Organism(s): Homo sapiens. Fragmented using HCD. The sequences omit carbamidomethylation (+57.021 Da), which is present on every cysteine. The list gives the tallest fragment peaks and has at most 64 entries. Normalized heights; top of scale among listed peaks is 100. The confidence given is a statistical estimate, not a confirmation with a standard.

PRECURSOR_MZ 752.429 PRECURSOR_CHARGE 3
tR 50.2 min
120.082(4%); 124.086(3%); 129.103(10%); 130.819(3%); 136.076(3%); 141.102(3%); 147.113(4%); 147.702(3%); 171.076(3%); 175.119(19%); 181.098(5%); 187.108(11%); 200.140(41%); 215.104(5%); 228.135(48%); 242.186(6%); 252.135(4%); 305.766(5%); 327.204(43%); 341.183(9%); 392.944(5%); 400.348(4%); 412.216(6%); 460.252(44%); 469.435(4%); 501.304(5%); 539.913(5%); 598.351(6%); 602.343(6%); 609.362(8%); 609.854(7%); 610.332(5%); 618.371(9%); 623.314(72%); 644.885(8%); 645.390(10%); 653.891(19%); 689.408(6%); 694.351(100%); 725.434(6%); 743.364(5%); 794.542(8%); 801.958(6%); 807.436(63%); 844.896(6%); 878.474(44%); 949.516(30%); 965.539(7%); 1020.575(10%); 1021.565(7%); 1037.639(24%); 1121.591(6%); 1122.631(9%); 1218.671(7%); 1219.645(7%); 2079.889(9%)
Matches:
* (+43.01)-LKVLPIINEATAAAIAYGLDR | good, 90%
Mods: carbamylation on the N-terminus
Matched intensity: 72%
Residues whose order the peaks leave open: L1-A10, G18-D20
Matched peaks: {"y6+": 694.351, "y5+": 623.314, "y7+": 807.436, "IN internal": 228.135, "y8+": 878.474, "y4+": 460.252, "AAAI internal": 327.204, "IN-CO internal": 200.140, "y9+": 949.516, "b12++": 653.891, "y1+": 175.119, "a1+": 129.103, "b12-H2O++ M+1": 645.390, "b11++": 618.371, "b12-H2O++": 644.885, "b11-H2O++": 609.362, "b11-NH3++": 609.854, "b13++": 689.408, "y11+": 1121.591, "imm. Y": 136.076}